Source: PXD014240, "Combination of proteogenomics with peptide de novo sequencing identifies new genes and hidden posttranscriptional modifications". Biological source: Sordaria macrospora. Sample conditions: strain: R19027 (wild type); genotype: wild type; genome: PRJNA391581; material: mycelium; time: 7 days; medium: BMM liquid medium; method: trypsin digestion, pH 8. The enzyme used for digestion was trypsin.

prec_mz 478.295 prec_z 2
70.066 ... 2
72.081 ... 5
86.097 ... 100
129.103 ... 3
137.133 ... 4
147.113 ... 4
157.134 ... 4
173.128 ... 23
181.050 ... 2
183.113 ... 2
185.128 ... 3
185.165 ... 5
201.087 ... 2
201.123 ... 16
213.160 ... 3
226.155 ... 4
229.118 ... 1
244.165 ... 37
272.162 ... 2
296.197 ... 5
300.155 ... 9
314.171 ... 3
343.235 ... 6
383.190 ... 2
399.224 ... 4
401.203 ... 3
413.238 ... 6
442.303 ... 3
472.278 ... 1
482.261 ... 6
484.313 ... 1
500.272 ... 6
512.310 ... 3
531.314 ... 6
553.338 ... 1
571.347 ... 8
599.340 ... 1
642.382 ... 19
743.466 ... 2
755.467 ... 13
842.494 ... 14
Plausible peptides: {"TVVEGLLPK": "highly likely, 95%"}
PTMs: none; Molecular formula: C44H78N10O13; Share of listed intensity explained: 69%; Cleavages seen: 4 of 8; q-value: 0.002; Taxon: Sordaria macrospora; Neutral mass: 954.575 Da; Order taken from the database: T1-V2, V3-L6
Annotated peaks:
  86.097 immonium L/I
  244.165 y2
  173.128 a2
  201.123 b2
  755.467 y7
  300.155 internal EGL
  571.347 a6
  413.238 internal EGLL
  72.081 immonium V
  226.155 y2-H2O
  399.224 internal VEGL
  147.113 y1
  129.103 y1-H2O
  70.066 immonium P
  183.113 b2-H2O
  599.340 b6
  229.118 internal VE